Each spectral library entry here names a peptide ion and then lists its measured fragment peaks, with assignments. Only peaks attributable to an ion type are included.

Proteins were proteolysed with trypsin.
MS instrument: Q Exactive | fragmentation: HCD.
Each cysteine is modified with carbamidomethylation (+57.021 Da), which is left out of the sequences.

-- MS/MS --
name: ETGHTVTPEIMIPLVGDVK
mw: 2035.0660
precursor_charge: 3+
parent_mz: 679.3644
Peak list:
  (147.113,1351) [y1]
  (183.149,1965) [internal-IP-CO]
  (199.107,710) [internal-TP]
  (211.144,2363) [internal-IP]
  (227.102,1808) [internal-PE]
  (246.181,2690) [y2]
  (272.123,757) [internal-VGD]
  (310.212,776) [internal-PLV]
  (340.186,823) [internal-PEI]
  (364.220,1426) [y7^2]
  (418.229,1737) [y4]
  (476.722,833) [b9^2]
  (482.260,3281) [internal-PLVGD]
  (508.214,663) [b5-H2O]
  (517.297,2097) [y5]
  (526.225,613) [b5]
  (533.264,850) [b10^2]
  (607.283,1188) [b6-H2O]
  (625.293,1443) [b6]
  (630.381,911) [y6]
  (708.330,2066) [b7-H2O]
  (726.339,2254) [b7]
  (727.433,9999) [y7]
  (840.518,1175) [y8]
  (934.424,985) [b9-H2O]
  (952.436,3110) [b9]
  (971.559,881) [y9]
  (1047.510,619) [b10-H2O]
  (1065.520,2278) [b10]
  (1196.559,1036) [b11]
Est. probability: 0.99

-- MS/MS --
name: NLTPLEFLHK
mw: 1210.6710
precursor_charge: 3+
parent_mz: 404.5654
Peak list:
  (84.045,1031) [E-H2O immonium]
  (84.081,2464) [K-NH3 immonium]
  (86.097,9999) [L/I immonium]
  (87.056,2132) [a1]
  (102.055,2174) [E immonium]
  (110.072,6010) [H immonium]
  (120.081,3506) [F immonium]
  (129.102,1463) [y1-H2O]
  (130.086,1234) [y1-NH3]
  (147.113,1902) [y1]
  (183.149,4035) [internal-PL-CO]
  (200.139,4887) [a2]
  (211.144,1971) [internal-PL]
  (228.134,1267) [b2]
  (251.150,1278) [internal-LH]
  (266.161,2157) [y2-H2O]
  (284.172,2719) [y2]
  (340.186,840) [internal-PLE]
  (397.256,1047) [y3]
  (442.255,3183) [y7^2]
  (544.324,1366) [y4]
  (673.366,1714) [y5]
  (786.450,1299) [y6]
Est. probability: 0.99